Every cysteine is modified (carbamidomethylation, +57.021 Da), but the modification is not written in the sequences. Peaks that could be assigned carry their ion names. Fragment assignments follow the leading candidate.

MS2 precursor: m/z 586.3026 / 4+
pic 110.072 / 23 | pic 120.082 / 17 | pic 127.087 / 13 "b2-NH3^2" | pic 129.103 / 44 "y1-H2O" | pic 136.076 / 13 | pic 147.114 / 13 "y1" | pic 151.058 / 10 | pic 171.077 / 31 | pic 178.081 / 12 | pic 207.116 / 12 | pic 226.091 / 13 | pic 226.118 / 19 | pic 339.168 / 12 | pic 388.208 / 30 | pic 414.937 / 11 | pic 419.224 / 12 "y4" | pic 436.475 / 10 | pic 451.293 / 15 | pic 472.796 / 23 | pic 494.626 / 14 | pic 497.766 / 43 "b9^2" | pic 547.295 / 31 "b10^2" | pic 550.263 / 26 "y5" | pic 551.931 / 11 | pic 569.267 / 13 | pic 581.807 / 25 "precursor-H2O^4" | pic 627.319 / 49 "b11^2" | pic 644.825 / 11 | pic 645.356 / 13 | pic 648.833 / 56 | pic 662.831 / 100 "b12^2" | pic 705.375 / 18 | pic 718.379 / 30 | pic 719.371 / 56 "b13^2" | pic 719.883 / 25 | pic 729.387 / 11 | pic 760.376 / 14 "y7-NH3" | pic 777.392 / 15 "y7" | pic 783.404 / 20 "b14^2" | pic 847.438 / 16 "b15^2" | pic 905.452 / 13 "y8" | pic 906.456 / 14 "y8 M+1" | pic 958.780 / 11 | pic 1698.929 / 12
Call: IRGRDQGPNVCALQQVMGTNK (confident, 99%)
Modifications: only the fixed ones | Explained intensity: 51% | Species: Pogona vitticeps | Precursor neutral mass: 2341.181 Da | Order not fixed by the main ion series: I1-N9, G18-N20

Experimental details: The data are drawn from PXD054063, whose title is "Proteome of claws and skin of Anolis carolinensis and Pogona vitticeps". Species listed for the study: Anolis carolinensis and Pogona vitticeps. Experimental condition: material: back skin. Digestion enzyme: trypsin. Measured on Orbitrap Exploris 480 (HCD).